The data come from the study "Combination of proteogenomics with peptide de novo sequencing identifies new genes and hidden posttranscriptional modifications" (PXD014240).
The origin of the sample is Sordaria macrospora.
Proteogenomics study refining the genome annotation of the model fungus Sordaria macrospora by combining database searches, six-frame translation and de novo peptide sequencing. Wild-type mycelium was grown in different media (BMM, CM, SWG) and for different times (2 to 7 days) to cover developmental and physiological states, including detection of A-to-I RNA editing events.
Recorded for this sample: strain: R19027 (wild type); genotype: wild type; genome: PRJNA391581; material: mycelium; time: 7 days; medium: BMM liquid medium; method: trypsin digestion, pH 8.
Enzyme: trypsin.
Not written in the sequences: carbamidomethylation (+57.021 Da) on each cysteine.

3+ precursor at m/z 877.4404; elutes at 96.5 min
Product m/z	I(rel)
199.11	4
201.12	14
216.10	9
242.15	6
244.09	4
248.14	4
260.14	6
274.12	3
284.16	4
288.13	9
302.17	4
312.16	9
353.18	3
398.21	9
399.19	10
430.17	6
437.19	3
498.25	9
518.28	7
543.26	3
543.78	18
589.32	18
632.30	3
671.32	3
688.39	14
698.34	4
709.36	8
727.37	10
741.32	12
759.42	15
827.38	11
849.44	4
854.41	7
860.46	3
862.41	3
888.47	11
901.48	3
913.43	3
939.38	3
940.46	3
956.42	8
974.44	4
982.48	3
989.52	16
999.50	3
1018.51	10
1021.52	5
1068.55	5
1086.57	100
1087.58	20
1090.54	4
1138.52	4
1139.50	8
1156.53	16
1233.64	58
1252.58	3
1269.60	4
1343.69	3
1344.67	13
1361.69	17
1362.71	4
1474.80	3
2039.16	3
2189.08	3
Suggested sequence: SITNPDVWNEIQFPTEAVAEELK (99%)
Mods: none
Elemental formula: C118H180N28O40
Monoisotopic mass: 2629.2912 Da
Precursor mass error: +3.1 ppm
Intensity explained: 75%
Cleavages seen: 14 of 22
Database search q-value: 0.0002
From protein: Eukaryotic translation initiation factor 2 subunit alpha (SMACR_00938, A0A8S8ZPQ3)
Position in protein: 148-170
Organism: Sordaria macrospora
Labelled peaks: 199.11 int(PT), 201.12 b2, 216.10 int(TN), 242.15 int(IQ), 244.09 int(NE), 284.16 b3-18, 302.17 b3, 312.16 int(PDV), 398.21 b4-18, 399.19 b4-17, 430.17 int(WNE), 518.28 y4, 543.26 int(WNEI), 543.78 y10^2, 589.32 y5, 688.39 y6, 709.36 b7-18, 727.37 b7, 741.32 int(PDVWNE), 759.42 y7, 888.47 y8, 913.43 b8, 989.52 y9, 1068.55 y10-18, 1086.57 y10, 1138.52 b10-18, 1139.50 b10-17, 1156.53 b10, 1233.64 y11, 1252.58 b11-17, 1269.60 b11, 1343.69 y12-18, 1344.67 y12-17, 1361.69 y12, 1474.80 y13